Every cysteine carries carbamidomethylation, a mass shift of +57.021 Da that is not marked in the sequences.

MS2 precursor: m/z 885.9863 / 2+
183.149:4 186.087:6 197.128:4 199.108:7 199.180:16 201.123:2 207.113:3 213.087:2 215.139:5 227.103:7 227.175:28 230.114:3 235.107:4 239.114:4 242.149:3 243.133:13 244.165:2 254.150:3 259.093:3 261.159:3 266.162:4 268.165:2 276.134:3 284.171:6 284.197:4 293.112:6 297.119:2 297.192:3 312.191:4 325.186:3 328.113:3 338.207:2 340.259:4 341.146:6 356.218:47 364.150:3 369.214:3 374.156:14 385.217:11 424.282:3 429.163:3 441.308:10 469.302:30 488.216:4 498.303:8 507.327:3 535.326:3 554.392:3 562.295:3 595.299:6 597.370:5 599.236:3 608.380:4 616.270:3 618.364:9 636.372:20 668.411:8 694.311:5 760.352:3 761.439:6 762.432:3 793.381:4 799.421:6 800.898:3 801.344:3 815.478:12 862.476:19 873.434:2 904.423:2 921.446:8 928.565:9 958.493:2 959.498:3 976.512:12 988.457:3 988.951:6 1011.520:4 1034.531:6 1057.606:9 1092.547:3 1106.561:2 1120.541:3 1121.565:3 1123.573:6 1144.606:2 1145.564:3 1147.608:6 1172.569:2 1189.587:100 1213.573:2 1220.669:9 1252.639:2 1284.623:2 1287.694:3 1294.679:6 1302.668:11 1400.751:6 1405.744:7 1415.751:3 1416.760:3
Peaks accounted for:
y8: 862.476
y11: 1189.587
y11++: 595.299
y12: 1302.668
y13: 1415.751
b2: 227.175
b3: 356.218
b4: 469.302
y9-H2O: 959.498
y11-NH3: 1172.569
b3-H2O: 338.207
a2: 199.180
a4: 441.308
internal-PDD: 328.113
internal-PVTA: 369.214
internal-PDDT: 429.163
y13 isotope: 1416.760
Best hit: LLEIIPDDTPVTAAFR
Match probability: 0.90
Formula: C81H131N19O25
Calculated mass: 1769.9564 Da
Backbone bonds with an ion: 5 of 15
Taxon: Phaeodactylum tricornutum

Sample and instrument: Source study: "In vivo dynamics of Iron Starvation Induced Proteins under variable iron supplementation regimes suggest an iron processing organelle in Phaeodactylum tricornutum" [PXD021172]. The sample material stems from Phaeodactylum tricornutum. Sample details: material: cells. The proteins had been digested by trypsin. Analysis was carried out on Q Exactive Plus.